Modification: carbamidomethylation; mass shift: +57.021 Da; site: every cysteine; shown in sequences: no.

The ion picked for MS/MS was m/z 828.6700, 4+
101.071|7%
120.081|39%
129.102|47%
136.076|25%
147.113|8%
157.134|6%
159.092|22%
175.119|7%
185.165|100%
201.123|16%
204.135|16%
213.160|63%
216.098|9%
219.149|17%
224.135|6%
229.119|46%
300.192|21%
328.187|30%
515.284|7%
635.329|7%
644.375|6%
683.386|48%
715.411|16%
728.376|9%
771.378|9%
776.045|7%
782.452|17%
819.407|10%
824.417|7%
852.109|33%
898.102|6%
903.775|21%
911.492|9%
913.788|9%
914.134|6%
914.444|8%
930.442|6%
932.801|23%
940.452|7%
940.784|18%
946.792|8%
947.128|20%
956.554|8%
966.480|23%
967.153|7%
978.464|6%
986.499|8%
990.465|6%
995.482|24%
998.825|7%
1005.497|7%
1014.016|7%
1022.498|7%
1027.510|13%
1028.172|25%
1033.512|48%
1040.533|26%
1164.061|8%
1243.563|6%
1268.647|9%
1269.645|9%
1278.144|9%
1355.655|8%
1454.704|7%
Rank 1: VLSNTGWGQTQIKQ(+0.98)DTVWDIEEVPRPEGK (possible); or VLSNTGWGQ(+0.98)TQIKQDTVWDIEEVPRPEGK (unlikely); or VLSNTGWGQTQ(+0.98)IKQDTVWDIEEVPRPEGK (unlikely)
Protein match: Trinucleotide repeat-containing gene 6B protein (TNRC6B, Q9UPQ9)
Ions assigned (best match): immonium Q = 101.071 | y1-H2O = 129.102 | y1 = 147.113 | immonium W = 159.092 | a2 = 185.165 | y2 = 204.135 | b2 = 213.160 | b3 = 300.192 | b5 = 515.284 | y6 = 683.386 | y7 = 782.452 | y14-NH3++ = 819.407 | parent-NH3++++ = 824.417 | y22+++ = 852.109 | y8 = 911.492 | y23+++ = 914.134 | y17-NH3++ = 1005.497 | y17++ = 1014.016 | b18++ = 1022.498 | y9 = 1040.533 | y11 = 1268.647 | y11 isotope = 1269.645 | y12 = 1454.704

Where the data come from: This one is from Homo sapiens. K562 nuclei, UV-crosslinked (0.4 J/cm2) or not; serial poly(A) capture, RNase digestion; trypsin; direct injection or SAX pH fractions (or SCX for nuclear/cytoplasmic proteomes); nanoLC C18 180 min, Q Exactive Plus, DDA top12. The sample: strain: K562; material: cytoplasmic fraction; extract: total protein; method: nanoLC-MS/MS Q Exactive Plus, data-dependent. Enzymatic digestion was performed using trypsin. MS/MS fragmentation: HCD.